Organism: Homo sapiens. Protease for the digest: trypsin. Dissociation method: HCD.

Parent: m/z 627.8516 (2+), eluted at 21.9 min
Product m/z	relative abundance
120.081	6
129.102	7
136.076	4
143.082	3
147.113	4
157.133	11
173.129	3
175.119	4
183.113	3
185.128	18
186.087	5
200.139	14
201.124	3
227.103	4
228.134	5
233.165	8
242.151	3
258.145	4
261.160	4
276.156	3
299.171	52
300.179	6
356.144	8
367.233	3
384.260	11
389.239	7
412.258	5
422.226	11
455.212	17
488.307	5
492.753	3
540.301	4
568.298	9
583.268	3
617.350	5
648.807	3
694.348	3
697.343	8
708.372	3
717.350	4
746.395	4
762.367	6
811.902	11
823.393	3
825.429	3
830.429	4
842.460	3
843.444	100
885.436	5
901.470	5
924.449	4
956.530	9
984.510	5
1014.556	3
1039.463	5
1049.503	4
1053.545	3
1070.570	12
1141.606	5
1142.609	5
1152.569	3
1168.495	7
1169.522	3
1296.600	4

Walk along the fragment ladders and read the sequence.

The neutral mass is 1253.689 Da for the 2+ precursor at m/z 627.8516.

y-ion ladder, read starting at the C-terminus, from H2O plus a proton (19.018):
y1 147.113: +128.095 = K
y2 276.156: +129.043 = maybe E
y3 389.239: +113.083 = L/I
y4 488.307: +99.068 = V
y5 617.350: +129.043 = E
y6 746.395: +129.045 = E
y7 843.444: +97.049 = P
y8 956.530: +113.086 = L/I
y9 1070.570: +114.040 = N
y10 1141.606: +71.036 = A
What remains between the final y ion and the whole peptide (MH+)? 113.09 = L/I

b series, N-terminal end first, starting from the mass of a proton (1.007):
b2 185.128: +184.121 = a gap, perhaps A + L/I
b3 299.171: +114.043 = N
b4 412.258: +113.087 = L/I

Sequence with mass gaps: LANLPEEVL[gap 129.043]K. Any L could be I.

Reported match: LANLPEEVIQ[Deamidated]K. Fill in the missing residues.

129.043: Q[Deamidated], 129.043 by calculation
The whole peptide comes to 1253.687 Da, against 1253.689 measured.

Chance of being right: 99%
Identified fragments: [(843.444, "y7"), (299.171, "b3"), (185.128, "b2"), (455.212, "int PEEV"), (200.139, "int NL-28"), (1070.570, "y9"), (157.133, "a2"), (422.226, "y7^2+"), (384.260, "a4"), (568.298, "int PEEVI"), (956.530, "y8"), (356.144, "int PEE"), (697.343, "int PEEVIQ[Deamidated]"), (129.102, "y1-18"), (389.239, "y3"), (228.134, "int NL"), (617.350, "y5"), (412.258, "b4"), (1142.609, "y10 13C"), (186.087, "int AN"), (488.307, "y4"), (1141.606, "y10"), (147.113, "y1"), (746.395, "y6"), (258.145, "y2-18"), (227.103, "int PE"), (1053.545, "y9-17"), (276.156, "y2"), (825.429, "y7-18")]